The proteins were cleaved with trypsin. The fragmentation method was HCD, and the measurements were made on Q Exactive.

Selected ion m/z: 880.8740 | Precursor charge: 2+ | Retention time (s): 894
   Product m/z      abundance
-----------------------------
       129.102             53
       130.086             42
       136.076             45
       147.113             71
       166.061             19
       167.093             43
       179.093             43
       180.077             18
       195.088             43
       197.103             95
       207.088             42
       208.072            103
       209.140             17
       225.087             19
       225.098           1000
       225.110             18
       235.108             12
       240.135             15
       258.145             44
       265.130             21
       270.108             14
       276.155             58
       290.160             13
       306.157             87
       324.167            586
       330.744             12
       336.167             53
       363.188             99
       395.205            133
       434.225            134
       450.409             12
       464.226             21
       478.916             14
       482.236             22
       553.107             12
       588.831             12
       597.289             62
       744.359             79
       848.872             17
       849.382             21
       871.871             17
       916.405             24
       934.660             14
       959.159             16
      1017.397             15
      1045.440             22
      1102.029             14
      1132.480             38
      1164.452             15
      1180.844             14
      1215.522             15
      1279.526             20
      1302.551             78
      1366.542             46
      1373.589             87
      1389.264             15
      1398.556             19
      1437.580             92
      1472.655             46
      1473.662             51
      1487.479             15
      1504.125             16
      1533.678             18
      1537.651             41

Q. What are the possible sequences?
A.
  SHVASM(ox)SEGDFYASEK, probability 99%

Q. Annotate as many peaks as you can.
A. y1-H2O at 129.102; y1-NH3 at 130.086; immonium Y at 136.076; y1 at 147.113; a2 at 197.103; b2-H2O at 207.088; b2 at 225.098; int(YA) at 235.108; y2-H2O at 258.145; y2 at 276.155; b3-H2O at 306.157; b3 at 324.167; y3 at 363.188; b4 at 395.205; y4 at 434.225; b5-H2O at 464.226; b5 at 482.236; y5 at 597.289; y6 at 744.359; parent-CH4SO++ at 848.872; parent-H2O++ at 871.871; y8 at 916.405; b10 at 1017.397; y9 at 1045.440; y10 at 1132.480; b11 at 1164.452; y11-CH4SO at 1215.522; y11 at 1279.526; y12-CH4SO at 1302.551; y12 at 1366.542; y13-CH4SO at 1373.589; b13 at 1398.556; y13 at 1437.580; y14-CH4SO at 1472.655; y14-CH4SO iso1 at 1473.662

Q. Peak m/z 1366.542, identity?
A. Identity of m/z 1366.542: y12 - the last 12 residues (SMSEGDFYASEK), charge 1+.

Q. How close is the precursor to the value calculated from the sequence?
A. The computed m/z is 880.8752; the error is therefore -1.4 ppm.

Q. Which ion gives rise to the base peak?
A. The peak at m/z 225.098 is assigned to b2, which represents the first 2 residues (SH), charge 1+.